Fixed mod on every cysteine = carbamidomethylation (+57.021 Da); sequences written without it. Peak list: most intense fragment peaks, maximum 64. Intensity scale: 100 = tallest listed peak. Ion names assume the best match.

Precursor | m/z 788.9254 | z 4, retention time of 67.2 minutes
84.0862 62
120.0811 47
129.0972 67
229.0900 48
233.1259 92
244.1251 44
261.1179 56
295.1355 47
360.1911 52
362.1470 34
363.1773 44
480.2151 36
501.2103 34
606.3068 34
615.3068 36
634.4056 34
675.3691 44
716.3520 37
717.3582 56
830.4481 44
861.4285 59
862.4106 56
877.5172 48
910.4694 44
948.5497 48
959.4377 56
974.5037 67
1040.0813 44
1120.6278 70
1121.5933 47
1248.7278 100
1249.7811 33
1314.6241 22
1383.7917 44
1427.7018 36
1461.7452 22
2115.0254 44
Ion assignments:
634.4056 y6
877.5172 y9
948.5497 y10
1120.6278 y12
1248.7278 y13
229.0900 b2
861.4285 b7
974.5037 b8
717.3582 internal PYVVEE
120.0811 imm(F)
Assignment: NNDKIEFLTPYVVEEIKGDASGVSSLSIK (90%)
PTMs: none
Formula: C140H226N34O48
Calculated mass: 3151.6289 Da
Matched intensity: 32%
Bonds covered: 8 of 28
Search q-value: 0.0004
From protein: Thioredoxin reductase (trxB, P56431)
Position in protein: 190-218
Neutral mass: 3151.672 Da

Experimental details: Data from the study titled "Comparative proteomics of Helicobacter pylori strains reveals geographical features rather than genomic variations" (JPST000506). The digestion used trypsin.